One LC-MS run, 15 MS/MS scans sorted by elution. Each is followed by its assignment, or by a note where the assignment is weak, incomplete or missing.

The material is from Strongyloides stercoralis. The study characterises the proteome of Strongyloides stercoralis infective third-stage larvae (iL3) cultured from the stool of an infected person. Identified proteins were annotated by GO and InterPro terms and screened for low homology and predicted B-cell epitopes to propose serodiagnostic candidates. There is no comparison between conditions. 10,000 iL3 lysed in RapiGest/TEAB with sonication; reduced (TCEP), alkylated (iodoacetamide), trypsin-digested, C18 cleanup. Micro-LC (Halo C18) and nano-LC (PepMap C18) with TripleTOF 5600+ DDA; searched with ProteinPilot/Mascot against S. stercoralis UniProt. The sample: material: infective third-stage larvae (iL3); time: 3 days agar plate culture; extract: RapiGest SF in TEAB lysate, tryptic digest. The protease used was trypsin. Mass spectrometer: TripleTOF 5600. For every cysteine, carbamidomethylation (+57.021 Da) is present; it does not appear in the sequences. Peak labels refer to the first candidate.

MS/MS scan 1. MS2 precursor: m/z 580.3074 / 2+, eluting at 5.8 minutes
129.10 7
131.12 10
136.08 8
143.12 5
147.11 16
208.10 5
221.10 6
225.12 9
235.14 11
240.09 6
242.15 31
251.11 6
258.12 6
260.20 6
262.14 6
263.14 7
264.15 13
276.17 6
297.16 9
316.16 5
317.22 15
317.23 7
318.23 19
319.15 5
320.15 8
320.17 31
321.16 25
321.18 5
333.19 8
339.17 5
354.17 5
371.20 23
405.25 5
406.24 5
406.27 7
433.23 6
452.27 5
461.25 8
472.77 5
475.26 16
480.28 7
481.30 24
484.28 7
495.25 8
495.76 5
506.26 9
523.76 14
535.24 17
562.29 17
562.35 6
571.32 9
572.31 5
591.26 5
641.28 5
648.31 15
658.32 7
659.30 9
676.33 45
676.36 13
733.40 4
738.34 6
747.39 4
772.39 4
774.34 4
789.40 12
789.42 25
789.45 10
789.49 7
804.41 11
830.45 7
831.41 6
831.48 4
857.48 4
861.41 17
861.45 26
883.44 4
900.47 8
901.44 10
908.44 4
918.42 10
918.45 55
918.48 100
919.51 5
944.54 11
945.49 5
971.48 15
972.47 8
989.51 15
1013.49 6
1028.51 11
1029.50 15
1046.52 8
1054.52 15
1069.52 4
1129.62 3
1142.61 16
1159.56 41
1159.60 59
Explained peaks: {"1159.60": "prec", "918.45": "y8", "676.33": "y6", "242.15": "b2", "789.42": "y7", "371.20": "b3", "562.29": "y5", "1029.50": "y9-NH3", "523.76": "y9^2", "1028.51": "y9-H2O", "901.44": "y8-NH3", "659.30": "y6-NH3", "225.12": "b2-NH3", "900.47": "y8-H2O", "461.25": "y4", "333.19": "y3", "1046.52": "y9", "658.32": "y6-H2O", "484.28": "b4", "316.16": "y3-NH3", "354.17": "b3-NH3", "772.39": "y7-NH3"}
Sequence: IQEINTQSAR
Reliability: very strong, 98%
PTMs: none | Calculated mass: 1158.5993 Da | Intensity explained: 32% | Organism: Strongyloides stercoralis | Order not shown by the fragments: S8-R10

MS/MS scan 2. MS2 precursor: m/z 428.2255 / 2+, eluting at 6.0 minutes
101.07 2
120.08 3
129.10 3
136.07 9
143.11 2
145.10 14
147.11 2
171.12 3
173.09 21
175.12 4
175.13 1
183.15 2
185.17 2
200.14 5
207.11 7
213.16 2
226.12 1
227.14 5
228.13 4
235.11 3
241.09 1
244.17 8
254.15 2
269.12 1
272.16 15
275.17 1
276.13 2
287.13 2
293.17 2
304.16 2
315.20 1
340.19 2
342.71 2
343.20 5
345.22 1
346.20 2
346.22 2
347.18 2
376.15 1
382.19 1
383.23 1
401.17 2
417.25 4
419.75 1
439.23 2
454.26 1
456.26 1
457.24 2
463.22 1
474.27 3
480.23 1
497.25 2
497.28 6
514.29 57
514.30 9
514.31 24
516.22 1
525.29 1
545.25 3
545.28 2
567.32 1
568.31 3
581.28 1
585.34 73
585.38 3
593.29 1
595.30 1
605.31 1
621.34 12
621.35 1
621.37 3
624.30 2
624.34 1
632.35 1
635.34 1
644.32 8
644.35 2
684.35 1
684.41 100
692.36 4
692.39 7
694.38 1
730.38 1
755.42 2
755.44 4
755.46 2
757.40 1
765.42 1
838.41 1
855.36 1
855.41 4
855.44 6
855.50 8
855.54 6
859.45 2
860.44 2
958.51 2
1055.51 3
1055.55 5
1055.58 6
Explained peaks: {"621.34": "y5", "136.07": "immonium Y", "207.11": "a2", "855.44": "prec", "692.36": "y6", "235.11": "b2", "120.08": "immonium F", "474.27": "y4", "147.11": "y1", "457.24": "y4-NH3", "101.07": "immonium Q", "275.17": "y2", "382.19": "b3", "581.28": "b5"}
Sequence: YAFQAQK
Reliability: moderate, 70%

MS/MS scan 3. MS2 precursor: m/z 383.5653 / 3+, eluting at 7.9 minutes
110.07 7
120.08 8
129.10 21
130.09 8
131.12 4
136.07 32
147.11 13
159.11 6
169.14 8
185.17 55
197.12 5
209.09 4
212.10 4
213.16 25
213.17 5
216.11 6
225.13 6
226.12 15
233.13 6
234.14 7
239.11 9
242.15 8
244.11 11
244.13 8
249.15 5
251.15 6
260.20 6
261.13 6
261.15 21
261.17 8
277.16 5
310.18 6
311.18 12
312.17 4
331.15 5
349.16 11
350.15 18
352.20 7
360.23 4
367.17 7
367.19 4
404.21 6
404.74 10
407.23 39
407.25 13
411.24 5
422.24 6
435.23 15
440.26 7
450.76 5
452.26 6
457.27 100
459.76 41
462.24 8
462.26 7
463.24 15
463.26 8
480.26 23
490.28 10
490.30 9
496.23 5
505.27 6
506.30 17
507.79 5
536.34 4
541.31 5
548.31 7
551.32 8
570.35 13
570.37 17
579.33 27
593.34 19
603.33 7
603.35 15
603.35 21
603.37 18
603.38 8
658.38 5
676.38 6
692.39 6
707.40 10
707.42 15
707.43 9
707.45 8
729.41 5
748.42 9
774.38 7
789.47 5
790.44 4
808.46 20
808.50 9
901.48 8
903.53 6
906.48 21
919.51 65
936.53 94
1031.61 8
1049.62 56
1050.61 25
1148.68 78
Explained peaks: nothing assigned
Sequence: not identified

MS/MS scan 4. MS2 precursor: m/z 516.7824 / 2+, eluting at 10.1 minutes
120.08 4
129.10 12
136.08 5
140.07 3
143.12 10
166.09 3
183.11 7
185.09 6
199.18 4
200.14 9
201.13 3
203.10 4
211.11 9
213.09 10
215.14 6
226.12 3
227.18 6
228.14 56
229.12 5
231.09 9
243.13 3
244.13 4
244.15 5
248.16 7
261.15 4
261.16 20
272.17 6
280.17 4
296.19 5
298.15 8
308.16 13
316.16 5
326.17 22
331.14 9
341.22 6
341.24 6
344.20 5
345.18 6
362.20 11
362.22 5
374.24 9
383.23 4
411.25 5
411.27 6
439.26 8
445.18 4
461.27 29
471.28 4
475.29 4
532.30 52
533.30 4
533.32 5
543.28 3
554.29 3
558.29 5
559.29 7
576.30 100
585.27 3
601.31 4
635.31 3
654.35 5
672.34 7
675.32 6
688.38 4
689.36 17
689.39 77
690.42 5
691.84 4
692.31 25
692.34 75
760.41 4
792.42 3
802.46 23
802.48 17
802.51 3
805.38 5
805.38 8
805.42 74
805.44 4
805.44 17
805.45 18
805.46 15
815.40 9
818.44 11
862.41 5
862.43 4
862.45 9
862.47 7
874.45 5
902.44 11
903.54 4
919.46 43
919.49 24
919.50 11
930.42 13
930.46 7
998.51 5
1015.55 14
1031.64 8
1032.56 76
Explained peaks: {"692.34": "y6", "805.42": "y7", "228.14": "b2", "532.30": "y5", "919.46": "y8", "902.44": "y8-NH3", "362.20": "y3", "200.14": "a2", "331.14": "internal-ICG", "211.11": "b2-NH3", "248.16": "y2", "675.32": "y6-NH3", "341.22": "b3", "345.18": "y3-NH3", "344.20": "y3-H2O", "445.18": "internal-NICG", "475.29": "y4"}
Sequence: INICGLNTK
Reliability: very strong, 98%
PTMs: only the fixed ones | Calculated mass: 1031.5434 Da | Intensity explained: 30% | Order not shown by the fragments: T8-K9

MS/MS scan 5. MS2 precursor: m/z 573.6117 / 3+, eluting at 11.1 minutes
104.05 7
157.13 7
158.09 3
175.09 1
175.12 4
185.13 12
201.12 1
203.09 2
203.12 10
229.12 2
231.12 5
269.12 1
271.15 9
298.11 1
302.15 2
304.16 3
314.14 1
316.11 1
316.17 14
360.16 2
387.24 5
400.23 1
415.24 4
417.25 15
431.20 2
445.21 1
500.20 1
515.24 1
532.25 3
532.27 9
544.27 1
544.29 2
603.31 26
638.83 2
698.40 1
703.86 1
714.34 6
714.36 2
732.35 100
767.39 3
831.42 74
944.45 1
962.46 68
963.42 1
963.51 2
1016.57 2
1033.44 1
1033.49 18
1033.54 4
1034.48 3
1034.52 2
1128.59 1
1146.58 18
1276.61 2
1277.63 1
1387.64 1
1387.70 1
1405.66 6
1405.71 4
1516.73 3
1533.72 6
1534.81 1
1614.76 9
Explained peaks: {"104.05": "immonium M", "1405.66": "y12", "1533.72": "y13", "175.12": "y1", "1516.73": "y13-NH3", "158.09": "a2", "1276.61": "y11", "1016.57": "y9", "638.83": "y11^2", "314.14": "b3", "698.40": "y6-NH3", "400.23": "y7-NH3^2", "1387.64": "y12-H2O"}
Sequence: NAQEEMAETAEALRR
Reliability: weak, 50%
Likely interfering peptide: LAMVEADLER (2+), giving b2 185.13, y2 304.16, b3 316.17, y3 417.25, y4 532.27, y5 603.31, y6 732.35, y7 831.42, y8 962.46, y9 1033.49

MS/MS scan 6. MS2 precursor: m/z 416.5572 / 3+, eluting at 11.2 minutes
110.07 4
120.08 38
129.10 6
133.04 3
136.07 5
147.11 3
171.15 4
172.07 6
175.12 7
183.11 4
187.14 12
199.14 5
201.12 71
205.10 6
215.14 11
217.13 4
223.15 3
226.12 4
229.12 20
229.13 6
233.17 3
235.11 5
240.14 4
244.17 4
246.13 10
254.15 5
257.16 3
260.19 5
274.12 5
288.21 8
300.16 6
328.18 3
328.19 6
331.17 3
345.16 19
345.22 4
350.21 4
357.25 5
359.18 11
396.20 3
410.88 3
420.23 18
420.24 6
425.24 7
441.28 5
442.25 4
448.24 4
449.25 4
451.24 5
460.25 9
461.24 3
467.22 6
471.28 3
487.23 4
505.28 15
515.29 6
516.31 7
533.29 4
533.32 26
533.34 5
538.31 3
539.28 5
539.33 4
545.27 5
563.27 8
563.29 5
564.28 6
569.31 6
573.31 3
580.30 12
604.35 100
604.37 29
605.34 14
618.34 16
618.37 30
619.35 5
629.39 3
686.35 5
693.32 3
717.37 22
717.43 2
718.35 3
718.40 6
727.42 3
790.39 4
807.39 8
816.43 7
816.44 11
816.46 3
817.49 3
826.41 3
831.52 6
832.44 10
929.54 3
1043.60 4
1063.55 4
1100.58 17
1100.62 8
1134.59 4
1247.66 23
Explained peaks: {"120.08": "immonium F", "717.37": "y5", "1100.58": "y9", "580.30": "y4", "359.18": "y5^2", "816.43": "y6", "175.12": "y1", "467.22": "y3", "205.10": "b2", "136.07": "immonium Y", "410.88": "prec-NH3^3"}
Sequence: FGNIVHLYER
Reliability: strong, 90%
PTMs: none | Calculated mass: 1246.6459 Da | Intensity explained: 15% | Order not shown by the fragments: N3-I4, Y8-E9

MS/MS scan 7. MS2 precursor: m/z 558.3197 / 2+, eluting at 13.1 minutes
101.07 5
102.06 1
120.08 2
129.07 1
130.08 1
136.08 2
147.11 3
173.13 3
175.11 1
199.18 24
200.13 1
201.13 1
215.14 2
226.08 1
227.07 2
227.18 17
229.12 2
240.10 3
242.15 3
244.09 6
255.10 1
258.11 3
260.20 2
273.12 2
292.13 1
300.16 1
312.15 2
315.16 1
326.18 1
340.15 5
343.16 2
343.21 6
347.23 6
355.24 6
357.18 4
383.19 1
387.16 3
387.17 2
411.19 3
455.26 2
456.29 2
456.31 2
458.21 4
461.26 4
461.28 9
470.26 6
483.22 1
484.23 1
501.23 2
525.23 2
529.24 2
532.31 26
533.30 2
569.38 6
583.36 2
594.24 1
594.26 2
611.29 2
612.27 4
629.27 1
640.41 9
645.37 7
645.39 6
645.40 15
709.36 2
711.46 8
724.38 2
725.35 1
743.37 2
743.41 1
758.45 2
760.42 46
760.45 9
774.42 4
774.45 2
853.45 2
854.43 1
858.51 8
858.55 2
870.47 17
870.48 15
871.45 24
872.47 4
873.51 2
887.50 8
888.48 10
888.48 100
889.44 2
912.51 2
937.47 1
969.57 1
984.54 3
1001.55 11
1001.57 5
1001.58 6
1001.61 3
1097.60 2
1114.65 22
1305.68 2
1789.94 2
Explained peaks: {"870.48": "b8", "640.41": "y6", "858.51": "y8", "711.46": "y7", "569.38": "y5", "343.21": "y3", "101.07": "immonium Q", "458.21": "b4-H2O", "387.16": "b3-H2O", "240.10": "b2-H2O", "258.11": "b2", "529.24": "b5-H2O", "120.08": "immonium F", "456.29": "y4", "853.45": "b8-NH3", "102.06": "a1", "326.18": "y3-NH3"}
Sequence: EQFAALLPAR
Reliability: strong, 90%
PTMs: none | Calculated mass: 1114.6135 Da | Intensity explained: 14% | Organism: Strongyloides stercoralis | Order not shown by the fragments: E1-Q2, A9-R10

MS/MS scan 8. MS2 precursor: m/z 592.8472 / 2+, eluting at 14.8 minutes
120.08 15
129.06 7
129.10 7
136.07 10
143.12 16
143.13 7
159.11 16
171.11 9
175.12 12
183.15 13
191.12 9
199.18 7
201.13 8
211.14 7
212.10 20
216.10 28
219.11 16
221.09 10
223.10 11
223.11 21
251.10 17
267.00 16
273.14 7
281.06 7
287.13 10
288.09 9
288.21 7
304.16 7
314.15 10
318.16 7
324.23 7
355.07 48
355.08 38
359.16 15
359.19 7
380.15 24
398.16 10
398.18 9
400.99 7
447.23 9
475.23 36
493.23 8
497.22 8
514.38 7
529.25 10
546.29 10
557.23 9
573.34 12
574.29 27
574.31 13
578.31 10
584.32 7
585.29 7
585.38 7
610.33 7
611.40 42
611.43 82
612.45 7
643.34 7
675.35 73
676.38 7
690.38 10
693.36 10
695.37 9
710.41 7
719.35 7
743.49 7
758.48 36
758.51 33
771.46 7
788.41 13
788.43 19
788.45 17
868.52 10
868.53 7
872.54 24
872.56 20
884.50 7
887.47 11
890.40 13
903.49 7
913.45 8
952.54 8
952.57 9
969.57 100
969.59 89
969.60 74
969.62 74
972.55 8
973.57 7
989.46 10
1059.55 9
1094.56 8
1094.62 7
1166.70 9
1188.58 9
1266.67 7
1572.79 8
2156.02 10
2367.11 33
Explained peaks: {"969.59": "y8", "611.43": "y5", "758.48": "y6", "216.10": "b2", "872.54": "y7", "120.08": "immonium F", "175.12": "y1", "952.57": "y8-NH3", "288.21": "y2", "514.38": "y4"}
Sequence: TNPNFPILIR
Reliability: very strong, 98%
PTMs: none | Calculated mass: 1183.6713 Da | Intensity explained: 18% | Organism: Strongyloides stercoralis | Order not shown by the fragments: T1-N2

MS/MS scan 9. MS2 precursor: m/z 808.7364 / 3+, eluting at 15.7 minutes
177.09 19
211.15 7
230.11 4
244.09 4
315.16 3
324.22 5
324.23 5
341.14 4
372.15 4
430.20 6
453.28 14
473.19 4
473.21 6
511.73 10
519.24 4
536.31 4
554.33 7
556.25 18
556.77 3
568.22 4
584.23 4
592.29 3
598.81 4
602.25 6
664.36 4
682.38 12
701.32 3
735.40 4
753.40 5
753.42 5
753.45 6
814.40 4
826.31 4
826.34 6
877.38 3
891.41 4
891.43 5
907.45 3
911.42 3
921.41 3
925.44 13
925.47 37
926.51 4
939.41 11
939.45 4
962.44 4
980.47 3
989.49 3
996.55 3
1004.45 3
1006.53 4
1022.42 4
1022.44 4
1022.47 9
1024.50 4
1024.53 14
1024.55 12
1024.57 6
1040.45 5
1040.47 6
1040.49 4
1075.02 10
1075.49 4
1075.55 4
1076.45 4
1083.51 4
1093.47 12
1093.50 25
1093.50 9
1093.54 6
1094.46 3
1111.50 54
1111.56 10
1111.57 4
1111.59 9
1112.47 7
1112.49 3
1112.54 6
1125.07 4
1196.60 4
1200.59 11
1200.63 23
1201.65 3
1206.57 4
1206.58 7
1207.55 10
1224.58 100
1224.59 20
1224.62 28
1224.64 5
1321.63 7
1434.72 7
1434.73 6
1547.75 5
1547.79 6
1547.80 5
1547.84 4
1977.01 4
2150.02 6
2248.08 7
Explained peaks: nothing assigned
Sequence: none found

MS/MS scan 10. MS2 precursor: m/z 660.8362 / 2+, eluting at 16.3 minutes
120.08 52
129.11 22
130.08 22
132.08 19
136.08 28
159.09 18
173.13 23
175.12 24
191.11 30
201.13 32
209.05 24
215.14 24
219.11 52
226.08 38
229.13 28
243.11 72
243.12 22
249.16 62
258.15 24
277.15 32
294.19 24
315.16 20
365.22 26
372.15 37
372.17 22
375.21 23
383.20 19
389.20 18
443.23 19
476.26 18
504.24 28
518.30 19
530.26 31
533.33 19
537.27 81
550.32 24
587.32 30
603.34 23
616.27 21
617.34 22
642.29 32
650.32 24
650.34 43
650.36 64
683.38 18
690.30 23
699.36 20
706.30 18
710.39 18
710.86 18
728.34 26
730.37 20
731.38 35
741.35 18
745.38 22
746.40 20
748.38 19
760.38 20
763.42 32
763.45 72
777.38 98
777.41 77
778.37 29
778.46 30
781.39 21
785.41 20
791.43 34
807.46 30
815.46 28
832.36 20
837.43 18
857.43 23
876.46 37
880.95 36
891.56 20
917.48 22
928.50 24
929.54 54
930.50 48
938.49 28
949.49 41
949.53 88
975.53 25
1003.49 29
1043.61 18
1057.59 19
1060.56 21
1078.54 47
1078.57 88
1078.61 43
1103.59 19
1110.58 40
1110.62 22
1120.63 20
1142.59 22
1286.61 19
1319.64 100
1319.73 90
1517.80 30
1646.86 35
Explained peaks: {"949.53": "y8", "1078.57": "y9", "537.27": "y5", "243.11": "b2", "763.45": "y7", "120.08": "immonium F", "650.34": "y6", "226.08": "b2-NH3", "372.15": "b3", "277.15": "y2-NH3", "365.22": "y3", "1060.56": "y9-H2O", "746.40": "y7-NH3"}
Sequence: NQEWLLGDAFK
Reliability: strong, 90%
PTMs: none | Calculated mass: 1319.6510 Da | Intensity explained: 21% | Organism: Strongyloides stercoralis | Order not shown by the fragments: N1-Q2, G7-D8, A9-K11

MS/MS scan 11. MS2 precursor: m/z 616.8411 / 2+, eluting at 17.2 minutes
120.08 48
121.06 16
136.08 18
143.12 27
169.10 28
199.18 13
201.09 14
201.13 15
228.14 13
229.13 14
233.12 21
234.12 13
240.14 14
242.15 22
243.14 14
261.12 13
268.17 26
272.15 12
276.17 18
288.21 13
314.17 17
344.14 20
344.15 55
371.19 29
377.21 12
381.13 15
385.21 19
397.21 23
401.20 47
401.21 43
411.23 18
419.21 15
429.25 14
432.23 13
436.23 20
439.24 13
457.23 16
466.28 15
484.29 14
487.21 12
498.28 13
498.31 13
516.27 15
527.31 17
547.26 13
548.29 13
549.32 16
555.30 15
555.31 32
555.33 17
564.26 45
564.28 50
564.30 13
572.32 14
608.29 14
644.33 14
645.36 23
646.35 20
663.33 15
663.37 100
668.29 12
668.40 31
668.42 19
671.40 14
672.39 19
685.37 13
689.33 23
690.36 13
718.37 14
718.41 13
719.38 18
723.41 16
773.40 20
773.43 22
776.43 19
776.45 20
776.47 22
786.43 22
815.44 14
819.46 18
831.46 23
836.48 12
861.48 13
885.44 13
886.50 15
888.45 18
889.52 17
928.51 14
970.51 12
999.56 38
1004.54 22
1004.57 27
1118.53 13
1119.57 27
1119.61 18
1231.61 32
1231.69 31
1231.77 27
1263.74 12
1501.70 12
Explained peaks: {"663.37": "y5", "120.08": "immonium F", "1119.57": "y9", "1004.54": "y8", "776.45": "y6", "436.23": "y3", "889.52": "y7", "457.23": "b4", "549.32": "y4", "201.13": "a2"}
Sequence: IDDLINIFNR
Reliability: strong, 90%
PTMs: none | Calculated mass: 1231.6561 Da | Intensity explained: 15% | Organism: Strongyloides stercoralis | Order not shown by the fragments: F8-R10

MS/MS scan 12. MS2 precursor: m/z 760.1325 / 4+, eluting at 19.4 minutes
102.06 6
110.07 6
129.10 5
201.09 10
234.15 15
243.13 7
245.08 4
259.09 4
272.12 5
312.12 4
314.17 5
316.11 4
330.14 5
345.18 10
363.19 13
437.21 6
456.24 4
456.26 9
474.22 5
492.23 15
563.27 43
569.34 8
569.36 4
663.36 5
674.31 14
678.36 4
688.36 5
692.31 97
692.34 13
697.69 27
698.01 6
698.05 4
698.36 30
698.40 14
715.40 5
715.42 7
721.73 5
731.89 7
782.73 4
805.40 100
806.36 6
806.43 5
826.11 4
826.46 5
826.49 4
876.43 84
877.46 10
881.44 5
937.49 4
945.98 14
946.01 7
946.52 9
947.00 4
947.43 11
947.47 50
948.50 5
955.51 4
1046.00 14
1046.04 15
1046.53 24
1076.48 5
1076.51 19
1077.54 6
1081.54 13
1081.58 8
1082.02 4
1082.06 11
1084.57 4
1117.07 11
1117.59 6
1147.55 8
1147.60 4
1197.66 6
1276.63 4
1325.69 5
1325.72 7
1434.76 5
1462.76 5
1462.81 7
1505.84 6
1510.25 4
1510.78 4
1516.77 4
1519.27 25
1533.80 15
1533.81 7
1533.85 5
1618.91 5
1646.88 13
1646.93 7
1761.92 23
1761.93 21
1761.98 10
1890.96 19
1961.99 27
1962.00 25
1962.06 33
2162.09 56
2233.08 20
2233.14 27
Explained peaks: nothing assigned
Sequence: unidentified

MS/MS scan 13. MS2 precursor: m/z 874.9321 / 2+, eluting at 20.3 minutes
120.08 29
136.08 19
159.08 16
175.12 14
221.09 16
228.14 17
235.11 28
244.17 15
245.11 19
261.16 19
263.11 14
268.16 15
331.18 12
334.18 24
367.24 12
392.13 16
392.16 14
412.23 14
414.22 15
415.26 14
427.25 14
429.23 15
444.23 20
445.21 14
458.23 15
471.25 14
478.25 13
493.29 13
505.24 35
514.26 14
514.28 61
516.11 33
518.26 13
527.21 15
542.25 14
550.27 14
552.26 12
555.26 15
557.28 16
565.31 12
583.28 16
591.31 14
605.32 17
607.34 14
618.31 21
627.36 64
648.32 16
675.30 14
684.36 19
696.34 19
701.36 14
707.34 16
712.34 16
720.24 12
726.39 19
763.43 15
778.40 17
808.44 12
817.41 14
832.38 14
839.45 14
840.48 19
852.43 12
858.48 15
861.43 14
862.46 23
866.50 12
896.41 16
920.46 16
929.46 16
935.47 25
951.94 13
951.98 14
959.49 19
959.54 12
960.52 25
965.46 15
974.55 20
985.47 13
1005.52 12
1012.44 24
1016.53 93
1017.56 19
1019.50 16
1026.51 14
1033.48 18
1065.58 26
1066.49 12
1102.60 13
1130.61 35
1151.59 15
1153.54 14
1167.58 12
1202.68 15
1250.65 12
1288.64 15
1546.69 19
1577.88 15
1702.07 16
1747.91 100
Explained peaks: nothing assigned
Sequence: no peptide assigned

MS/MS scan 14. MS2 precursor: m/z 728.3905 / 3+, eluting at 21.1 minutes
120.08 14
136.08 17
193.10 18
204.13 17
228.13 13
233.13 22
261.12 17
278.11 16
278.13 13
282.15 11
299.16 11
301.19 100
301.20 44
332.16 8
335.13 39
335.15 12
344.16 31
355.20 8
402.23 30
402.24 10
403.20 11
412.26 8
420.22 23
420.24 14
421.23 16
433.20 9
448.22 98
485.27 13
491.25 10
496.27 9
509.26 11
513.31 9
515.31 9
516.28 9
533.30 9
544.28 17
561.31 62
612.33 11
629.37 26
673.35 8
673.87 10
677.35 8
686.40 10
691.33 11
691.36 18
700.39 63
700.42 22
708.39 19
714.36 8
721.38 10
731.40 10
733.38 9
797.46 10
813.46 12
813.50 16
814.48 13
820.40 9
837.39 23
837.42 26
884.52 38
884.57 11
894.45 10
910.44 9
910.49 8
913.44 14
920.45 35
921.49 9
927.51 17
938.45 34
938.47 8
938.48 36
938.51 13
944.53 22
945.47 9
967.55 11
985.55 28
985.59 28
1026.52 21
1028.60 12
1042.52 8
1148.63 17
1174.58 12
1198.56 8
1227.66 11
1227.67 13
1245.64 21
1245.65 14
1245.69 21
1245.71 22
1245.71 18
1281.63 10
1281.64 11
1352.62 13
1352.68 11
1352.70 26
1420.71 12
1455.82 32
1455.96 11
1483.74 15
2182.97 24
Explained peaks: nothing assigned
Sequence: not identified

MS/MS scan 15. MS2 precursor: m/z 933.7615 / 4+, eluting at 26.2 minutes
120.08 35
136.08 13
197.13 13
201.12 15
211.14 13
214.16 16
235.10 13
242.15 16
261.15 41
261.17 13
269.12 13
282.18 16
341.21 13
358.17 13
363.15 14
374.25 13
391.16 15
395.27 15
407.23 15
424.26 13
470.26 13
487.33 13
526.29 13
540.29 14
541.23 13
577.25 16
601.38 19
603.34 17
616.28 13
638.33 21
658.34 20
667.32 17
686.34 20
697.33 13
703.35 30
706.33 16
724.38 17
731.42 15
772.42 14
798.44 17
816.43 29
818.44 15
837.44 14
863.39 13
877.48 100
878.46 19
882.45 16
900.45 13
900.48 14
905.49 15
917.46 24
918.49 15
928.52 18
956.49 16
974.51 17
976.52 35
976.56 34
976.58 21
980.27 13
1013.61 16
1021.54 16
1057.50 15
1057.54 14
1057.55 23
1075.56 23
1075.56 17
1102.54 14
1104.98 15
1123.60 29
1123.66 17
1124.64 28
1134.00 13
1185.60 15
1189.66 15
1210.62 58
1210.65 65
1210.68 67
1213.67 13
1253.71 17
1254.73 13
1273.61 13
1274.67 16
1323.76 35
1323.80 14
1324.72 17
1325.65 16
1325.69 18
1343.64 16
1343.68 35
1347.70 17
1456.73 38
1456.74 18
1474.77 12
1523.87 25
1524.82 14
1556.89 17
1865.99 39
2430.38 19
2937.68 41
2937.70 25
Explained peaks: nothing assigned
Sequence: unknown